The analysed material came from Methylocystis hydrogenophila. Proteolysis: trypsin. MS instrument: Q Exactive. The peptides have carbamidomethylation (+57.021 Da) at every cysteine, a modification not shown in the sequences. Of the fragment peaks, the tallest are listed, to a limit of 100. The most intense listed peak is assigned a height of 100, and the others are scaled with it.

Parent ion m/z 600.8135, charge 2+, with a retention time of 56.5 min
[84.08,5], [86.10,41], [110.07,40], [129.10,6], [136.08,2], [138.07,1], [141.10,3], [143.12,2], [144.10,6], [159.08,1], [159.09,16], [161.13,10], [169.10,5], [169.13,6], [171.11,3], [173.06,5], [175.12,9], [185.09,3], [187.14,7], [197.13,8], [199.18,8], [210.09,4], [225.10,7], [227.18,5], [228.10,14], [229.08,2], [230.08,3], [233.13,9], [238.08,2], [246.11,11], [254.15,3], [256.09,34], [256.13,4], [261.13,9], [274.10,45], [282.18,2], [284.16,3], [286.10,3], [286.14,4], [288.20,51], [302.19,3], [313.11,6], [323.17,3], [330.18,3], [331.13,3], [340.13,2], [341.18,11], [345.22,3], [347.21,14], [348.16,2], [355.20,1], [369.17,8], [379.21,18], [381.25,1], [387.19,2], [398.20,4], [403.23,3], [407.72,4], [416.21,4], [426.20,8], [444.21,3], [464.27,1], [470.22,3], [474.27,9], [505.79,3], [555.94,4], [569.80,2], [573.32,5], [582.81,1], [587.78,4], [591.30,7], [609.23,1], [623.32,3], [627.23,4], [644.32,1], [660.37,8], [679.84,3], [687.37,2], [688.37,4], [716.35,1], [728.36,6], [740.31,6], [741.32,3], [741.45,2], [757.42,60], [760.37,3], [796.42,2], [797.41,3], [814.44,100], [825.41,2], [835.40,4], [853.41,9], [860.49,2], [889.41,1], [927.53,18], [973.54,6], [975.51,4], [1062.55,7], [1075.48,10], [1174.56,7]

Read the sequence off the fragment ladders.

The precursor ion at m/z 600.8135 carries charge 2+, so its neutral mass is 1199.612 Da.

The y series goes from the C-terminus, and its starting value is water plus a proton (19.018):
y1 175.12: +156.10 = R
y2 288.20: +113.08 = L/I
y3 403.23: +115.03 = D
y4 474.27: +71.04 = A
y6 660.37: +186.10 = a gap consistent with S + V
y7 757.42: +97.05 = P
y8 814.44: +57.02 = G
y9 927.53: +113.09 = L/I
MH+ exceeds the last y ion by 273.09, corresponding to residues left unassigned

b-ion series, N-terminus onward, starting at 1.007 (a proton):
b2 173.06: +172.05 = a gap consistent with D + G
b3 274.10: +101.04 = T
b4 387.19: +113.09 = L/I
b5 444.21: +57.02 = G

Combined: [172.05]TLGP[186.10]ADLR. These steps give only the mass of each gap. L = Leu or Ile.

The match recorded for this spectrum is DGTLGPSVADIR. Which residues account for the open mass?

172.05: DG, 172.048 by calculation
186.10: SV, 186.100 by calculation
Whole peptide: calculated 1199.615 Da, measured 1199.612.

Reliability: 0.99
Annotated peaks: 86.10 is immonium L/I | 143.12 is internal LG-CO | 159.08 is internal GT | 171.11 is internal LG | 173.06 is b2 | 175.12 is y1 | 185.09 is internal PS | 246.11 is a3 | 256.09 is b3-H2O | 274.10 is b3 | 284.16 is internal PSV | 286.14 is internal VAD | 288.20 is y2 | 341.18 is internal GPSV | 355.20 is internal LGPS | 369.17 is b4-H2O | 379.21 is y7^2 | 387.19 is b4 | 403.23 is y3 | 407.72 is y8^2 | 416.21 is a5 | 426.20 is b5-H2O | 444.21 is b5 | 464.27 is y9^2 | 470.22 is internal PSVAD | 474.27 is y4 | 505.79 is y10-H2O^2 | 660.37 is y6 | 757.42 is y7 | 797.41 is y8-NH3 | 814.44 is y8 | 927.53 is y9
Further peaks fit a co-eluting peptide: M[+15.9949]LSPAIVGEEHYDVAR, 3+, precursor 601.63. Ions: 261.13 is b2 | 345.22 is y3 | 348.16 is b3 | 623.32 is y5 | 889.41 is y7 | 1075.48 is y9